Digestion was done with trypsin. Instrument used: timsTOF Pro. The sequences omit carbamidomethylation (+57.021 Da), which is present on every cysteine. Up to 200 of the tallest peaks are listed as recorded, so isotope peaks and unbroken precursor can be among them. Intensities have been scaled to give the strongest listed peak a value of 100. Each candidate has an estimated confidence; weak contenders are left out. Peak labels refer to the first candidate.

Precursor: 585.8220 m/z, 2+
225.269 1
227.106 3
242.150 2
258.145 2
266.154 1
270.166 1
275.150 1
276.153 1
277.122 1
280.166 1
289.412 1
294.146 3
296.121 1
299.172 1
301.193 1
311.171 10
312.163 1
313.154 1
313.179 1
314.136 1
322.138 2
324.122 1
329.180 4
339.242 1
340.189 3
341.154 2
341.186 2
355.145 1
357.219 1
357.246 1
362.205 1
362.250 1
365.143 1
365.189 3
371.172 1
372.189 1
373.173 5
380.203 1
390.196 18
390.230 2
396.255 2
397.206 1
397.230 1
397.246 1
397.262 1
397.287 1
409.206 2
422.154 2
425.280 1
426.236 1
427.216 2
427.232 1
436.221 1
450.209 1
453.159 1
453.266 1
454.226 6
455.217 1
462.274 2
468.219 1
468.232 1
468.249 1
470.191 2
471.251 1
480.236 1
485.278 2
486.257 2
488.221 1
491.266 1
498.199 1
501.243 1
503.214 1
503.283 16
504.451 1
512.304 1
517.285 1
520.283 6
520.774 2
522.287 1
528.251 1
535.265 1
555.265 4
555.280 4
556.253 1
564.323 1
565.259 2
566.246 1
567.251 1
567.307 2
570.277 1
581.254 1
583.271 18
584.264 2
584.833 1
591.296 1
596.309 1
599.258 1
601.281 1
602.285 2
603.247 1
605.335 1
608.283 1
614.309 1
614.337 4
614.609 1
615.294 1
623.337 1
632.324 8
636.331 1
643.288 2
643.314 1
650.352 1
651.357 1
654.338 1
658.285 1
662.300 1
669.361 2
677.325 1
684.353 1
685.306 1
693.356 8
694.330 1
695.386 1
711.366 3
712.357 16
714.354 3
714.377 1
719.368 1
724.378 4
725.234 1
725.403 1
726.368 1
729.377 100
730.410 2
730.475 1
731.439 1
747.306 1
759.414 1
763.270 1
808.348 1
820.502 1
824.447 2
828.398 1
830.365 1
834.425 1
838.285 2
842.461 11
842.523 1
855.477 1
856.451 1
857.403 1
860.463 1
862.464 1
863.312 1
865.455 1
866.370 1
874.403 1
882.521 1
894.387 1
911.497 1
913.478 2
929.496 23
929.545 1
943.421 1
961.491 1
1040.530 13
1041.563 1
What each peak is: 390.20 = y3 +NEK; 503.28 = y4 +I; 632.32 = y5 +E; 729.38 = y6 +P; 365.19 = y6 2+; 842.46 = y7 +I; 929.50 = y8 +S; 242.15 = b2 +LQ; 329.18 = b3 +S; 258.15 = y2-H2O; 372.19 = y3-H2O; 373.17 = y3-NH3; 485.28 = y4-H2O; 486.26 = y4-NH3; 614.31 = y5-H2O; 615.29 = y5-NH3; 711.37 = y6-H2O; 712.36 = y6-NH3; 824.45 = y7-H2O; 1040.53 = y9-NH3; 520.77 = y9-NH3 2+; 311.17 = b3-H2O; 522.29 = b5-NH3; 650.35 = b6-H2O; 340.19 = int(IPE); 426.24 = int(QSIP); 427.22 = int(SIPE); 454.23 = int(PEIN); 583.27 = int(PEINE)
Call: LQSIPEINEK
P(correct): 99%
Chemical formula: C51H87N13O18; Calculated monoisotopic mass: 1169.6292 Da; Error: +0.2 ppm; Share of listed intensity explained: 60%; Backbone bonds with an ion: 6 of 9; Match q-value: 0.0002; Stretches of unproven order: L1-Q2, N8-K10